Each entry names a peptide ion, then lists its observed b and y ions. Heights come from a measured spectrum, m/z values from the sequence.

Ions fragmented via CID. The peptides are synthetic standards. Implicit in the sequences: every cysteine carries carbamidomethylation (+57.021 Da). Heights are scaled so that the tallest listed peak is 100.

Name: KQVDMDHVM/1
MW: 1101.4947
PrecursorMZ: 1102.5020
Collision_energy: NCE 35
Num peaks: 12
356.229 3 b3
386.186 7 y3
471.256 11 b4
501.213 4 y4
602.297 14 b5
632.253 16 y5
717.324 62 b6
747.280 12 y6
846.348 11 y7
854.383 43 b7
953.451 100 b8
974.407 5 y8

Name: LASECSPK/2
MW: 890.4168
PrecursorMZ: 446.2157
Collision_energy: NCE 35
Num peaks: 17
147.113 2 y1
185.128 25 b2
244.166 3 y2
246.118 1 y4++
272.160 4 b3
310.639 1 y5++
331.198 6 y3
354.155 33 y6++
389.674 6 y7++
401.203 5 b4
491.228 12 y4
561.234 5 b5
620.271 6 y5
648.266 2 b6
707.303 100 y6
745.319 2 b7
778.340 11 y7

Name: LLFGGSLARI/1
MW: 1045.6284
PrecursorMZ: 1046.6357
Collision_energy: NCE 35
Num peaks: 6
575.319 1 b6
673.399 1 y7
759.440 1 b8
820.468 2 y8
915.541 13 b9
933.552 100 y9